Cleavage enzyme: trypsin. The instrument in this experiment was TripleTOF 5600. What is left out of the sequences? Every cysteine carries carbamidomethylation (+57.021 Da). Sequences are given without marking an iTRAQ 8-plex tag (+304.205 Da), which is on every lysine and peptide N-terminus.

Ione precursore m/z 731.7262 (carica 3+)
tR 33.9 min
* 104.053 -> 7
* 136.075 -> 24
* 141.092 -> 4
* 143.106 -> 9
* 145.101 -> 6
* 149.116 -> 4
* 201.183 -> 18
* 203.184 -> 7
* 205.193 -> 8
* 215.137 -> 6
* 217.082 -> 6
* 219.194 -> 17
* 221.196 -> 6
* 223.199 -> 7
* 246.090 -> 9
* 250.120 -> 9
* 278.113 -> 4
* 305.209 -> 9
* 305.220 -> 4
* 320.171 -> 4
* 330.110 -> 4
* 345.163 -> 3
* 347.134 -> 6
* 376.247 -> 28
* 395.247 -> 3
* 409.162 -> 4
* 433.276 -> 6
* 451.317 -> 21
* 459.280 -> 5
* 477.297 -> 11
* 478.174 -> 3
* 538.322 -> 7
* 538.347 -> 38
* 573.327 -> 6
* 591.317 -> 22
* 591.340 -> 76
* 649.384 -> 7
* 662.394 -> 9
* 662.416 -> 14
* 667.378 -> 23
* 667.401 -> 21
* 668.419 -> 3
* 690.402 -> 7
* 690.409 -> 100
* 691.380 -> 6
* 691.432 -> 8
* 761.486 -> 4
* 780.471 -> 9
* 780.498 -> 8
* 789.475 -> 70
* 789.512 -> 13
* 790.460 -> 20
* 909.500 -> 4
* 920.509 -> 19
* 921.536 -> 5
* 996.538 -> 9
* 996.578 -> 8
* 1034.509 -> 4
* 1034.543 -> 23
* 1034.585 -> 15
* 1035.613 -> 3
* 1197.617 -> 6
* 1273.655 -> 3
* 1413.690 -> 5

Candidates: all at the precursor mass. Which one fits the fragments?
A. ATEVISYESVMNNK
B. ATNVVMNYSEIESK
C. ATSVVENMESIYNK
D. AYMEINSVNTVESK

ATNVVMNYSEIESK (B).

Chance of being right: 0.99
Labelled peaks: immonium M 104.053; immonium Y 136.075; int(SE) 217.082; int(MN) 246.090; int(NY) 278.113; cleaved tag 305.209; b1 376.247; y1 451.317; b2-H2O 459.280; b2 477.297; y2 538.347; b3-H2O 573.327; b3 591.340; y3-H2O 649.384; y3 667.401; b4 690.409; y4 780.471; b5 789.475; y5 909.500; b6 920.509; y6 996.538; b7 1034.543; b8 1197.617; y8 1273.655; b10 1413.690